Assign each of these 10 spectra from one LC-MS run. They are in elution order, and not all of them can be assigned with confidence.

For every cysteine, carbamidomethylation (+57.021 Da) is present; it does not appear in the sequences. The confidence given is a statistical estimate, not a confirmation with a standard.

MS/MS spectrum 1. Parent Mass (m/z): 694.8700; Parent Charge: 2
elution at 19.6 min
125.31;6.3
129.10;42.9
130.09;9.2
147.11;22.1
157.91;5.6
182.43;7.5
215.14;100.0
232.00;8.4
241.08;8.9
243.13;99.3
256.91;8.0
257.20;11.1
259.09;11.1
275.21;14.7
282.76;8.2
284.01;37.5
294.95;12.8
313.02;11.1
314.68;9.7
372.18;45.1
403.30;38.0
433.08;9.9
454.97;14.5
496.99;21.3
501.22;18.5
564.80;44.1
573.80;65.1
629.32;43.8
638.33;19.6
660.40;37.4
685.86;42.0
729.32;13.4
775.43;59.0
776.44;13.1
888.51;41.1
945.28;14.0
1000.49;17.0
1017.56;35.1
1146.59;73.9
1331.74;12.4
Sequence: LEEELDQEKKK
P(correct): 99%
Fragment matches:
125.31;6.3 (?)
129.10;42.9 (y1-H2O)
130.09;9.2 (y1-NH3)
147.11;22.1 (y1)
157.91;5.6 (?)
182.43;7.5 (?)
215.14;100.0 (a2)
232.00;8.4 (?)
241.08;8.9 (int(EE-H2O))
243.13;99.3 (b2)
256.91;8.0 (?)
257.20;11.1 (y2-H2O)
259.09;11.1 (int(EE))
275.21;14.7 (y2)
282.76;8.2 (?)
284.01;37.5 (?)
294.95;12.8 (?)
313.02;11.1 (?)
314.68;9.7 (?)
372.18;45.1 (b3)
403.30;38.0 (y3)
433.08;9.9 (?)
454.97;14.5 (?)
496.99;21.3 (?)
501.22;18.5 (b4)
564.80;44.1 (y9-H2O++)
573.80;65.1 (y9++)
629.32;43.8 (y10-H2O++)
638.33;19.6 (y10++)
660.40;37.4 (y5)
685.86;42.0 (p-H2O++)
729.32;13.4 (b6)
775.43;59.0 (y6)
776.44;13.1 (?)
888.51;41.1 (y7)
945.28;14.0 (?)
1000.49;17.0 (?)
1017.56;35.1 (y8)
1146.59;73.9 (y9)
1331.74;12.4 (?)

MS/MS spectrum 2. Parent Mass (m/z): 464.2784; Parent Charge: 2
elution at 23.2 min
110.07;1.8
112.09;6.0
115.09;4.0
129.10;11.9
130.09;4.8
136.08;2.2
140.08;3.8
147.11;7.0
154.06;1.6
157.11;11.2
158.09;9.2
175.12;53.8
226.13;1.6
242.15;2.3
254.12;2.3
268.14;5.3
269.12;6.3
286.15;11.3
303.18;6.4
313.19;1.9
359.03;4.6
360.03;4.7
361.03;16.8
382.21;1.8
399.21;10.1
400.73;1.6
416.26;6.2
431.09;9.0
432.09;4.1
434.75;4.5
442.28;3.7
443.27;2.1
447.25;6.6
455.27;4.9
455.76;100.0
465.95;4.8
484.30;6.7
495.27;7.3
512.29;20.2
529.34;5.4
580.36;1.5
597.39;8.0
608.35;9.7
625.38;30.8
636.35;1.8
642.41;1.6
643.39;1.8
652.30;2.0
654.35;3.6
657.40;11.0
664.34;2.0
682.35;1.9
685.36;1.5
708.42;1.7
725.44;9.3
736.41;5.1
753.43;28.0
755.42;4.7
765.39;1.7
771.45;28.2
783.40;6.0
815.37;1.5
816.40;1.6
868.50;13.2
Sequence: RNQLLQR
P(correct): 70%
Competing matches: RNQLIQR (30%)
The sequence fits with Ile and with Leu.
Fragment matches (top candidate):
110.07;1.8 (?)
112.09;6.0 (R-NH3 immonium)
115.09;4.0 (?)
129.10;11.9 (?)
130.09;4.8 (?)
136.08;2.2 (?)
140.08;3.8 (?)
147.11;7.0 (?)
154.06;1.6 (?)
157.11;11.2 (y1-H2O)
158.09;9.2 (y1-NH3)
175.12;53.8 (y1)
226.13;1.6 (?)
242.15;2.3 (int(QL))
254.12;2.3 (b2-NH3)
268.14;5.3 (?)
269.12;6.3 (?)
286.15;11.3 (y2-NH3)
303.18;6.4 (y2)
313.19;1.9 (b5++)
359.03;4.6 (?)
360.03;4.7 (?)
361.03;16.8 (?)
382.21;1.8 (?)
399.21;10.1 (b3)
400.73;1.6 (?)
416.26;6.2 (y3)
431.09;9.0 (?)
432.09;4.1 (?)
434.75;4.5 (?)
442.28;3.7 (?)
443.27;2.1 (?)
447.25;6.6 (?)
455.27;4.9 (p-H2O++)
455.76;100.0 (p-NH3++)
465.95;4.8 (?)
484.30;6.7 (a4)
495.27;7.3 (b4-NH3)
512.29;20.2 (b4)
529.34;5.4 (y4)
580.36;1.5 (?)
597.39;8.0 (a5)
608.35;9.7 (b5-NH3)
625.38;30.8 (b5)
636.35;1.8 (?)
642.41;1.6 (?)
643.39;1.8 (?)
652.30;2.0 (?)
654.35;3.6 (?)
657.40;11.0 (y5)
664.34;2.0 (?)
682.35;1.9 (?)
685.36;1.5 (?)
708.42;1.7 (?)
725.44;9.3 (a6)
736.41;5.1 (b6-NH3)
753.43;28.0 (b6)
755.42;4.7 (?)
765.39;1.7 (?)
771.45;28.2 (y6)
783.40;6.0 (?)
815.37;1.5 (?)
816.40;1.6 (?)
868.50;13.2 (?)

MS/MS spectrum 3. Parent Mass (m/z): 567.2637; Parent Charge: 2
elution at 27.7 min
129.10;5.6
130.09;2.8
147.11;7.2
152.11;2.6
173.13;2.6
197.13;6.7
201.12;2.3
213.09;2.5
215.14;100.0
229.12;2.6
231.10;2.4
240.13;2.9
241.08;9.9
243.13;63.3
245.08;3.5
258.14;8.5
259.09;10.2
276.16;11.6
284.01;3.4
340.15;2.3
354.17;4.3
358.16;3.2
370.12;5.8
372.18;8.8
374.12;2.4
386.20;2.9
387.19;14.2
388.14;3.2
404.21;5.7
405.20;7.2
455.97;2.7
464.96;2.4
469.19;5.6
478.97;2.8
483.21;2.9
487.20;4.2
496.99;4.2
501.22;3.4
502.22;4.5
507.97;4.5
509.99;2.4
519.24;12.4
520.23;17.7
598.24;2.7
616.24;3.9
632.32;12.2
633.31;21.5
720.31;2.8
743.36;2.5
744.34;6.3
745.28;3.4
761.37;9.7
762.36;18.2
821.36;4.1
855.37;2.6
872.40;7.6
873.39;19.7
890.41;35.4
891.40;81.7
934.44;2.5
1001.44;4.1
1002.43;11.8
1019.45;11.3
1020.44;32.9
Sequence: LEEELDQ[Deamidated]EK
P(correct): 90%
Competing matches: LEEELDQEK selected as M+1 (5%)
A deamidated peptide is hard to tell from a heavier isotope of the unmodified one.
Fragment matches (top candidate):
129.10;5.6 (y1-H2O)
130.09;2.8 (y1-NH3)
147.11;7.2 (y1)
152.11;2.6 (?)
173.13;2.6 (?)
197.13;6.7 (?)
201.12;2.3 (int(LD-CO))
213.09;2.5 (?)
215.14;100.0 (a2)
229.12;2.6 (int(LD))
231.10;2.4 (int(EE-CO))
240.13;2.9 (?)
241.08;9.9 (int(EE-H2O))
243.13;63.3 (b2)
245.08;3.5 (int(DQ[Deamidated]))
258.14;8.5 (y2-H2O)
259.09;10.2 (int(EE))
276.16;11.6 (y2)
284.01;3.4 (?)
340.15;2.3 (int(ELD-H2O))
354.17;4.3 (b3-H2O)
358.16;3.2 (int(ELD))
370.12;5.8 (int(EEE-H2O))
372.18;8.8 (b3)
374.12;2.4 (int(DQ[Deamidated]E))
386.20;2.9 (?)
387.19;14.2 (y3-H2O)
388.14;3.2 (int(EEE))
404.21;5.7 (?)
405.20;7.2 (y3)
455.97;2.7 (?)
464.96;2.4 (?)
469.19;5.6 (?)
478.97;2.8 (?)
483.21;2.9 (b4-H2O)
487.20;4.2 (int(EELD))
496.99;4.2 (?)
501.22;3.4 (b4)
502.22;4.5 (y4-H2O)
507.97;4.5 (?)
509.99;2.4 (?)
519.24;12.4 (?)
520.23;17.7 (y4)
598.24;2.7 (?)
616.24;3.9 (?)
632.32;12.2 (?)
633.31;21.5 (y5)
720.31;2.8 (?)
743.36;2.5 (?)
744.34;6.3 (y6-H2O)
745.28;3.4 (?)
761.37;9.7 (?)
762.36;18.2 (y6)
821.36;4.1 (?)
855.37;2.6 (?)
872.40;7.6 (?)
873.39;19.7 (y7-H2O)
890.41;35.4 (?)
891.40;81.7 (y7)
934.44;2.5 (?)
1001.44;4.1 (?)
1002.43;11.8 (y8-H2O)
1019.45;11.3 (?)
1020.44;32.9 (y8)

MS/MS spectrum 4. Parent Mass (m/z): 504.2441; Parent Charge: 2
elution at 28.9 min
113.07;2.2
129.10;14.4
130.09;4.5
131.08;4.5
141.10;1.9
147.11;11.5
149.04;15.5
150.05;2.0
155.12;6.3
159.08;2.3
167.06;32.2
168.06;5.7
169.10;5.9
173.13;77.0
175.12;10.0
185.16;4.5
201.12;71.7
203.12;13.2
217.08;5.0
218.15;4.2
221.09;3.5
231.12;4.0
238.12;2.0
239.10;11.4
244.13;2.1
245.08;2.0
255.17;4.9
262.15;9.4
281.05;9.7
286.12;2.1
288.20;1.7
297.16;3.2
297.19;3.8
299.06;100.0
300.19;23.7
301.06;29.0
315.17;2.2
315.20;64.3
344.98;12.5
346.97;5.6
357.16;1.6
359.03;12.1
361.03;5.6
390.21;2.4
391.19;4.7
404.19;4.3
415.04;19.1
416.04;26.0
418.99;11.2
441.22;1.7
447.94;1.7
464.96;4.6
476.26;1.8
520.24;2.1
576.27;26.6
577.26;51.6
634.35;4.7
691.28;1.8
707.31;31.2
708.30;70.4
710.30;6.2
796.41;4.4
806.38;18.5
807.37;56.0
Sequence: SLVMGEQ[Deamidated]SR
P(correct): 99%
Fragment matches:
113.07;2.2 (?)
129.10;14.4 (?)
130.09;4.5 (?)
131.08;4.5 (?)
141.10;1.9 (?)
147.11;11.5 (?)
149.04;15.5 (?)
150.05;2.0 (?)
155.12;6.3 (?)
159.08;2.3 (?)
167.06;32.2 (?)
168.06;5.7 (?)
169.10;5.9 (?)
173.13;77.0 (a2)
175.12;10.0 (y1)
185.16;4.5 (?)
201.12;71.7 (b2)
203.12;13.2 (?)
217.08;5.0 (?)
218.15;4.2 (?)
221.09;3.5 (?)
231.12;4.0 (?)
238.12;2.0 (?)
239.10;11.4 (?)
244.13;2.1 (?)
245.08;2.0 (?)
255.17;4.9 (?)
262.15;9.4 (y2)
281.05;9.7 (?)
286.12;2.1 (?)
288.20;1.7 (?)
297.16;3.2 (?)
297.19;3.8 (?)
299.06;100.0 (?)
300.19;23.7 (b3)
301.06;29.0 (?)
315.17;2.2 (?)
315.20;64.3 (?)
344.98;12.5 (?)
346.97;5.6 (?)
357.16;1.6 (?)
359.03;12.1 (?)
361.03;5.6 (?)
390.21;2.4 (?)
391.19;4.7 (y3)
404.19;4.3 (y7++)
415.04;19.1 (?)
416.04;26.0 (?)
418.99;11.2 (?)
441.22;1.7 (?)
447.94;1.7 (?)
464.96;4.6 (?)
476.26;1.8 (?)
520.24;2.1 (y4)
576.27;26.6 (?)
577.26;51.6 (y5)
634.35;4.7 (?)
691.28;1.8 (y6-NH3)
707.31;31.2 (?)
708.30;70.4 (y6)
710.30;6.2 (?)
796.41;4.4 (?)
806.38;18.5 (?)
807.37;56.0 (y7)

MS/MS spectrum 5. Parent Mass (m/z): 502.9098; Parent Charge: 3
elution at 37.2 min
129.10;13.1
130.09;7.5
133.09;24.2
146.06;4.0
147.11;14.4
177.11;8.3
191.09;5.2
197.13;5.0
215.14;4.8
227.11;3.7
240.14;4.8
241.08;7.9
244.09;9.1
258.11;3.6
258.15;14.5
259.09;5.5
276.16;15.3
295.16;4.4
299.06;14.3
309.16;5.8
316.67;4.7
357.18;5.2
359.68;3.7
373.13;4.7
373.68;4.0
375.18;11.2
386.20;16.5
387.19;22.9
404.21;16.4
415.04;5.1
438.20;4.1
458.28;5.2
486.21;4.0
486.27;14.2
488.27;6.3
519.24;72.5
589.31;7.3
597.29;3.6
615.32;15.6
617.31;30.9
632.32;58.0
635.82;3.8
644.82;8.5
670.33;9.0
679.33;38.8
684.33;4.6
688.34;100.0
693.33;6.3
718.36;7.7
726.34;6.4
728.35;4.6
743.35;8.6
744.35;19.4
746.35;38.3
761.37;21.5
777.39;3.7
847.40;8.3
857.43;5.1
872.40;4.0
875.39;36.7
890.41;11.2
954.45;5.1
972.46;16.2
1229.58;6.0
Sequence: MSRLEEELDQEK
P(correct): 99%
Fragment matches:
129.10;13.1 (y1-H2O)
130.09;7.5 (y1-NH3)
133.09;24.2 (?)
146.06;4.0 (?)
147.11;14.4 (y1)
177.11;8.3 (?)
191.09;5.2 (a2)
197.13;5.0 (?)
215.14;4.8 (?)
227.11;3.7 (?)
240.14;4.8 (?)
241.08;7.9 (int(EE-H2O))
244.09;9.1 (int(DQ))
258.11;3.6 (int(QE))
258.15;14.5 (y2-H2O)
259.09;5.5 (int(EE))
276.16;15.3 (y2)
295.16;4.4 (?)
299.06;14.3 (?)
309.16;5.8 (b5++)
316.67;4.7 (y5++)
357.18;5.2 (int(LDQ))
359.68;3.7 (?)
373.13;4.7 (int(DQE))
373.68;4.0 (b6++)
375.18;11.2 (b3)
386.20;16.5 (y3-H2O)
387.19;22.9 (y3-NH3)
404.21;16.4 (y3)
415.04;5.1 (?)
438.20;4.1 (b7++)
458.28;5.2 (?)
486.21;4.0 (?)
486.27;14.2 (?)
488.27;6.3 (b4)
519.24;72.5 (y4)
589.31;7.3 (a5)
597.29;3.6 (?)
615.32;15.6 (?)
617.31;30.9 (b5)
632.32;58.0 (y5)
635.82;3.8 (y10-H2O++)
644.82;8.5 (y10++)
670.33;9.0 (?)
679.33;38.8 (y11-H2O++)
684.33;4.6 (?)
688.34;100.0 (y11++)
693.33;6.3 (?)
718.36;7.7 (a6)
726.34;6.4 (?)
728.35;4.6 (b6-H2O)
743.35;8.6 (y6-H2O)
744.35;19.4 (?)
746.35;38.3 (b6)
761.37;21.5 (y6)
777.39;3.7 (?)
847.40;8.3 (a7)
857.43;5.1 (?)
872.40;4.0 (y7-H2O)
875.39;36.7 (b7)
890.41;11.2 (y7)
954.45;5.1 (?)
972.46;16.2 (?)
1229.58;6.0 (?)

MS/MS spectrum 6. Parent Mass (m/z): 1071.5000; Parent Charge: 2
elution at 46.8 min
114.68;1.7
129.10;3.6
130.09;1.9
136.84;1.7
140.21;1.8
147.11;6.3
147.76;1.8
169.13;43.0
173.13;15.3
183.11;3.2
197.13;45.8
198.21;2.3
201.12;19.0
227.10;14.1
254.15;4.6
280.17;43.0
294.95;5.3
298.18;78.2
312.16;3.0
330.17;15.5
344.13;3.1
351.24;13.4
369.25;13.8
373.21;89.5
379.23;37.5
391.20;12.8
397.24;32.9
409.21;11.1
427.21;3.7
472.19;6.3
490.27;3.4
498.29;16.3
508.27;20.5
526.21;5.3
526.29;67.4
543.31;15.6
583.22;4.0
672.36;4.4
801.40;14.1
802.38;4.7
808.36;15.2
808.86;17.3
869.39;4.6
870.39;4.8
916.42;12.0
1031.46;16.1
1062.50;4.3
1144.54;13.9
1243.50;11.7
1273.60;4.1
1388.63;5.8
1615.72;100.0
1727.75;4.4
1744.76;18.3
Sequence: PVTVEPMDQLDDEEGLPEK selected as M+1
P(correct): 90%
Fragment matches:
114.68;1.7 (?)
129.10;3.6 (y1-H2O)
130.09;1.9 (y1-NH3)
136.84;1.7 (?)
140.21;1.8 (?)
147.11;6.3 (y1)
147.76;1.8 (?)
169.13;43.0 (a2)
173.13;15.3 (int(VT-CO))
183.11;3.2 (int(VT-H2O))
197.13;45.8 (b2)
198.21;2.3 (?)
201.12;19.0 (int(VT))
227.10;14.1 (int(EP))
254.15;4.6 (?)
280.17;43.0 (b3-H2O)
294.95;5.3 (?)
298.18;78.2 (b3)
312.16;3.0 (int(TVE-H2O))
330.17;15.5 (int(TVE))
344.13;3.1 (int(PMD))
351.24;13.4 (?)
369.25;13.8 (a4)
373.21;89.5 (y3)
379.23;37.5 (b4-H2O)
391.20;12.8 (?)
397.24;32.9 (b4)
409.21;11.1 (?)
427.21;3.7 (?)
472.19;6.3 (int(PMDQ))
490.27;3.4 (?)
498.29;16.3 (a5)
508.27;20.5 (b5-H2O)
526.21;5.3 (?)
526.29;67.4 (b5)
543.31;15.6 (y5)
583.22;4.0 (?)
672.36;4.4 (y6)
801.40;14.1 (y7)
802.38;4.7 (?)
808.36;15.2 (y14++)
808.86;17.3 (y14++ iso1)
869.39;4.6 (?)
870.39;4.8 (?)
916.42;12.0 (y8)
1031.46;16.1 (y9)
1062.50;4.3 (p-NH3++)
1144.54;13.9 (y10)
1243.50;11.7 (?)
1273.60;4.1 (?)
1388.63;5.8 (?)
1615.72;100.0 (y14)
1727.75;4.4 (?)
1744.76;18.3 (y15)

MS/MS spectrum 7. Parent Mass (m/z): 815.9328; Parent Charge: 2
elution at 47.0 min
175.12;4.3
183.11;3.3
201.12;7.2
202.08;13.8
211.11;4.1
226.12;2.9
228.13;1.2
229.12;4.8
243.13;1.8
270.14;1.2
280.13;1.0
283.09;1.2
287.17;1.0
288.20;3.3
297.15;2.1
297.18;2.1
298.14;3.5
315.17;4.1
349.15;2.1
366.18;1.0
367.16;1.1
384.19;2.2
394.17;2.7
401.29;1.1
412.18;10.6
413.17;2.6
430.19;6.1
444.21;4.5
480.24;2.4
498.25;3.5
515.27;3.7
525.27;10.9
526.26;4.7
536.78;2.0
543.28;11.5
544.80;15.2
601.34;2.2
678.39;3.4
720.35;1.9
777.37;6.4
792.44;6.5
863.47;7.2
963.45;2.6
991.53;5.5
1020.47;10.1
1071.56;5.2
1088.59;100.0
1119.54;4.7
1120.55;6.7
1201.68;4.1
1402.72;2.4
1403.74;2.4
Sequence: QVSN[Deamidated]LPQANYNLLR
P(correct): 98%
Fragment matches:
175.12;4.3 (y1)
183.11;3.3 (?)
201.12;7.2 (int(N[Deamidated]L-CO))
202.08;13.8 (?)
211.11;4.1 (b2-NH3)
226.12;2.9 (int(PQ))
228.13;1.2 (b2)
229.12;4.8 (int(N[Deamidated]L))
243.13;1.8 (?)
270.14;1.2 (?)
280.13;1.0 (?)
283.09;1.2 (?)
287.17;1.0 (a3)
288.20;3.3 (y2)
297.15;2.1 (b3-H2O)
297.18;2.1 (?)
298.14;3.5 (b3-NH3)
315.17;4.1 (b3)
349.15;2.1 (int(ANY))
366.18;1.0 (?)
367.16;1.1 (?)
384.19;2.2 (?)
394.17;2.7 (?)
401.29;1.1 (y3)
412.18;10.6 (b4-H2O)
413.17;2.6 (b4-NH3)
430.19;6.1 (b4)
444.21;4.5 (?)
480.24;2.4 (?)
498.25;3.5 (?)
515.27;3.7 (?)
525.27;10.9 (b5-H2O)
526.26;4.7 (b5-NH3)
536.78;2.0 (?)
543.28;11.5 (b5)
544.80;15.2 (y9++)
601.34;2.2 (y10++)
678.39;3.4 (y5)
720.35;1.9 (?)
777.37;6.4 (?)
792.44;6.5 (y6)
863.47;7.2 (y7)
963.45;2.6 (?)
991.53;5.5 (y8)
1020.47;10.1 (?)
1071.56;5.2 (y9-NH3)
1088.59;100.0 (y9)
1119.54;4.7 (?)
1120.55;6.7 (?)
1201.68;4.1 (y10)
1402.72;2.4 (?)
1403.74;2.4 (y12)

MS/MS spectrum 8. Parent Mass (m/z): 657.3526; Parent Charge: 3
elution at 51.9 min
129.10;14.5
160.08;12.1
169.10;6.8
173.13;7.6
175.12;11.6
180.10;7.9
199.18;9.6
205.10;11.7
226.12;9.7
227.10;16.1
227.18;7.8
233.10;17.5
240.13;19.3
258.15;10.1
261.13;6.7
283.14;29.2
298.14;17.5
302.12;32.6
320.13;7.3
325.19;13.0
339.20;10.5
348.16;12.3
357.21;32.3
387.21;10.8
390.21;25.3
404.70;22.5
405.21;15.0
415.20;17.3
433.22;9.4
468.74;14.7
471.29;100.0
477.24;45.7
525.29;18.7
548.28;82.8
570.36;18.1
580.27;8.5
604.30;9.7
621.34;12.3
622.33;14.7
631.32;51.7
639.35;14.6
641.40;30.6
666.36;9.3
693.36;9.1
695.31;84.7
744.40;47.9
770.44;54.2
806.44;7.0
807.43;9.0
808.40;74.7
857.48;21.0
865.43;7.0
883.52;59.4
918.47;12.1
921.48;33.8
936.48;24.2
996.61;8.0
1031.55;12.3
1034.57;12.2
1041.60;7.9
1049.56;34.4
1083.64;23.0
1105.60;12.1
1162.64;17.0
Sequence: EKVPANPEALLLM[Oxidation]ASSQR
P(correct): 99%
Fragment matches:
129.10;14.5 (?)
160.08;12.1 (?)
169.10;6.8 (int(PA))
173.13;7.6 (?)
175.12;11.6 (y1)
180.10;7.9 (?)
199.18;9.6 (int(LL-CO))
205.10;11.7 (?)
226.12;9.7 (?)
227.10;16.1 (int(PE))
227.18;7.8 (int(LL))
233.10;17.5 (?)
240.13;19.3 (b2-H2O)
258.15;10.1 (b2)
261.13;6.7 (int(LM[Oxidation]))
283.14;29.2 (int(PAN))
298.14;17.5 (int(PEA))
302.12;32.6 (?)
320.13;7.3 (?)
325.19;13.0 (?)
339.20;10.5 (b3-H2O)
348.16;12.3 (y6++)
357.21;32.3 (b3)
387.21;10.8 (?)
390.21;25.3 (y3)
404.70;22.5 (y7++)
405.21;15.0 (?)
415.20;17.3 (?)
433.22;9.4 (?)
468.74;14.7 (b9++)
471.29;100.0 (?)
477.24;45.7 (y4)
525.29;18.7 (b10++)
548.28;82.8 (y5)
570.36;18.1 (?)
580.27;8.5 (int(PANPEA))
604.30;9.7 (?)
621.34;12.3 (b6-H2O)
622.33;14.7 (b6-NH3)
631.32;51.7 (y6-CH4SO)
639.35;14.6 (b6)
641.40;30.6 (?)
666.36;9.3 (y12++)
693.36;9.1 (?)
695.31;84.7 (y6)
744.40;47.9 (y7-CH4SO)
770.44;54.2 (?)
806.44;7.0 (?)
807.43;9.0 (y15++)
808.40;74.7 (y7)
857.48;21.0 (y8-CH4SO)
865.43;7.0 (b8)
883.52;59.4 (?)
918.47;12.1 (b9-H2O)
921.48;33.8 (y8)
936.48;24.2 (b9)
996.61;8.0 (?)
1031.55;12.3 (b10-H2O)
1034.57;12.2 (y9)
1041.60;7.9 (y10-CH4SO)
1049.56;34.4 (b10)
1083.64;23.0 (?)
1105.60;12.1 (y10)
1162.64;17.0 (b11)

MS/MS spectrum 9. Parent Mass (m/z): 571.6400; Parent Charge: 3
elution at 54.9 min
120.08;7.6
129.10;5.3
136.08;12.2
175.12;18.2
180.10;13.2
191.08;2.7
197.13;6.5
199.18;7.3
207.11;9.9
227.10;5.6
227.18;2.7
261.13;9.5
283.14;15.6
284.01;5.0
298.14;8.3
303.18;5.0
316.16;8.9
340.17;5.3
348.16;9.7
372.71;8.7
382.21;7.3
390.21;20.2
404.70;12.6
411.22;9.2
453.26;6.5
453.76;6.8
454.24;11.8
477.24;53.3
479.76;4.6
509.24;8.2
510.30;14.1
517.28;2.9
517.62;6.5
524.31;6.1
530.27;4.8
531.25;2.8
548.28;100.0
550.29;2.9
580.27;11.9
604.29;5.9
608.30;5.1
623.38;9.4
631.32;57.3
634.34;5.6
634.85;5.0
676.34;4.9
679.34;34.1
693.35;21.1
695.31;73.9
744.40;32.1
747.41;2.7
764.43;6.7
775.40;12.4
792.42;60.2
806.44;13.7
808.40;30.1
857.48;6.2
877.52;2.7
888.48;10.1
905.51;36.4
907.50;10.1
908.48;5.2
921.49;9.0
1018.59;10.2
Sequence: VPANPEALLLM[Oxidation]ASSQR
P(correct): 99%
Fragment matches:
120.08;7.6 (?)
129.10;5.3 (?)
136.08;12.2 (?)
175.12;18.2 (y1)
180.10;13.2 (?)
191.08;2.7 (?)
197.13;6.5 (b2)
199.18;7.3 (int(LL-CO))
207.11;9.9 (?)
227.10;5.6 (int(PE))
227.18;2.7 (int(LL))
261.13;9.5 (int(LM[Oxidation]))
283.14;15.6 (int(PAN))
284.01;5.0 (?)
298.14;8.3 (int(PEA))
303.18;5.0 (y2)
316.16;8.9 (y6-CH4SO++)
340.17;5.3 (?)
348.16;9.7 (y6++)
372.71;8.7 (y7-CH4SO++)
382.21;7.3 (b4)
390.21;20.2 (y3)
404.70;12.6 (y7++)
411.22;9.2 (int(PEAL))
453.26;6.5 (?)
453.76;6.8 (?)
454.24;11.8 (?)
477.24;53.3 (y4)
479.76;4.6 (?)
509.24;8.2 (int(PANPE))
510.30;14.1 (?)
517.28;2.9 (?)
517.62;6.5 (?)
524.31;6.1 (int(PEALL))
530.27;4.8 (y5-H2O)
531.25;2.8 (y5-NH3)
548.28;100.0 (y5)
550.29;2.9 (?)
580.27;11.9 (int(PANPEA))
604.29;5.9 (?)
608.30;5.1 (b6)
623.38;9.4 (?)
631.32;57.3 (y6-CH4SO)
634.34;5.6 (?)
634.85;5.0 (?)
676.34;4.9 (?)
679.34;34.1 (b7)
693.35;21.1 (?)
695.31;73.9 (y6)
744.40;32.1 (y7-CH4SO)
747.41;2.7 (?)
764.43;6.7 (a8)
775.40;12.4 (b8-NH3)
792.42;60.2 (b8)
806.44;13.7 (?)
808.40;30.1 (y7)
857.48;6.2 (y8-CH4SO)
877.52;2.7 (a9)
888.48;10.1 (b9-NH3)
905.51;36.4 (b9)
907.50;10.1 (?)
908.48;5.2 (?)
921.49;9.0 (y8)
1018.59;10.2 (b10)

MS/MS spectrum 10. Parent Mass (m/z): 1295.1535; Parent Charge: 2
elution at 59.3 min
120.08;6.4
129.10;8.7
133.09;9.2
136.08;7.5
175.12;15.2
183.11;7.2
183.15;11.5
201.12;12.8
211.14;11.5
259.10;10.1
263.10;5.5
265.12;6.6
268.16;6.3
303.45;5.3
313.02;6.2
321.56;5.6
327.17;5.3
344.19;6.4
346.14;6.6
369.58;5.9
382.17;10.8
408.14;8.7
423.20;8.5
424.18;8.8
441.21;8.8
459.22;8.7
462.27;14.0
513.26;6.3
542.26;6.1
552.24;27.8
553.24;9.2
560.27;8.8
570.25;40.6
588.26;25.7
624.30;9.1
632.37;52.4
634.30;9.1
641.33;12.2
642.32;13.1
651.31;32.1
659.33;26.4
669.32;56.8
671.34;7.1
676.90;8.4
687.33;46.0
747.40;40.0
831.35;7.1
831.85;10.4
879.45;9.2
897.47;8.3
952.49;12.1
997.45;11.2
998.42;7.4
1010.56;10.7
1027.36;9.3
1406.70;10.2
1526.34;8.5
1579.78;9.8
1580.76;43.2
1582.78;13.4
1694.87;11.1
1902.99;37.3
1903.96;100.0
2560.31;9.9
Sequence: GGGSSLEVPIISSGGNWLMN[Deamidated]GLSSLR
P(correct): 90%
Fragment matches:
120.08;6.4 (?)
129.10;8.7 (?)
133.09;9.2 (?)
136.08;7.5 (?)
175.12;15.2 (y1)
183.11;7.2 (int(SL-H2O))
183.15;11.5 (int(PI-CO))
201.12;12.8 (int(SL))
211.14;11.5 (int(PI))
259.10;10.1 (b4)
263.10;5.5 (?)
265.12;6.6 (?)
268.16;6.3 (?)
303.45;5.3 (?)
313.02;6.2 (?)
321.56;5.6 (?)
327.17;5.3 (?)
344.19;6.4 (?)
346.14;6.6 (b5)
369.58;5.9 (?)
382.17;10.8 (?)
408.14;8.7 (?)
423.20;8.5 (?)
424.18;8.8 (?)
441.21;8.8 (b6-H2O)
459.22;8.7 (b6)
462.27;14.0 (y4)
513.26;6.3 (?)
542.26;6.1 (?)
552.24;27.8 (?)
553.24;9.2 (?)
560.27;8.8 (a7)
570.25;40.6 (b7-H2O)
588.26;25.7 (b7)
624.30;9.1 (?)
632.37;52.4 (y6)
634.30;9.1 (?)
641.33;12.2 (?)
642.32;13.1 (?)
651.31;32.1 (?)
659.33;26.4 (a8)
669.32;56.8 (b8-H2O)
671.34;7.1 (?)
676.90;8.4 (?)
687.33;46.0 (b8)
747.40;40.0 (y7)
831.35;7.1 (?)
831.85;10.4 (?)
879.45;9.2 (b10-H2O)
897.47;8.3 (b10)
952.49;12.1 (?)
997.45;11.2 (?)
998.42;7.4 (?)
1010.56;10.7 (b11)
1027.36;9.3 (?)
1406.70;10.2 (?)
1526.34;8.5 (?)
1579.78;9.8 (y15)
1580.76;43.2 (b17-H2O)
1582.78;13.4 (?)
1694.87;11.1 (b18-NH3)
1902.99;37.3 (y18)
1903.96;100.0 (?)
2560.31;9.9 (?)

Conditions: Material from Homo sapiens was analysed. Peptides were generated by digestion with trypsin. Peptides were fragmented with HCD.